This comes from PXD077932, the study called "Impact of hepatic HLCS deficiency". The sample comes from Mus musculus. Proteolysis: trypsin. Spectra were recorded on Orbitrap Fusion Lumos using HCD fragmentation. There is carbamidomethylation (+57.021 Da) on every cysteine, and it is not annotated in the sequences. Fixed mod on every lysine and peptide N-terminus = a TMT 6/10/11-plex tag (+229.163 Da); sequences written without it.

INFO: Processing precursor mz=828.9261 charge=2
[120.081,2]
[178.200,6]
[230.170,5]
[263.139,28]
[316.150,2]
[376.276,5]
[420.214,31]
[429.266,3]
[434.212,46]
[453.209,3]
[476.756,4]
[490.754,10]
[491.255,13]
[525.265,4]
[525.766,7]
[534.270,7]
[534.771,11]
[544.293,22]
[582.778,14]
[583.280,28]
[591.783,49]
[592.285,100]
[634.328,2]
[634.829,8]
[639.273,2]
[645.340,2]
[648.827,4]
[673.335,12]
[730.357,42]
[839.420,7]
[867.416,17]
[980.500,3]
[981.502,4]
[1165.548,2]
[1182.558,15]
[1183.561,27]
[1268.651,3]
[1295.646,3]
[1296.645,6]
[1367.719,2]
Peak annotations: 263.139 = y(2), 429.266 = b(2), 544.293 = b(3), 673.335 = b(4), 730.357 = b(5), 867.416 = b(6), 434.212 = b(6)++, 980.500 = b(7), 490.754 = b(7)++, 534.270 = b(8)++, 1182.558 = b(9), 591.783 = b(9)++, 1295.646 = b(10), 525.265 = b(8)-H2O++, 582.778 = b(9)-H2O++, 645.340 = a(4), 839.420 = a(6), 316.150 = int(LSD), 453.209 = int(HLSD), 120.081 = imm. F, 230.170 = tag ion
Putative IDs:
- AQDEGHLSDIVPF, probability 99%
Molecular formula: C71[13C]4H114N17[15N]O24; Explained intensity: 53%; Backbone bonds with an ion: 10 of 12; Source protein: Trifunctional enzyme subunit beta, mitochondrial (Hadhb, Q99JY0)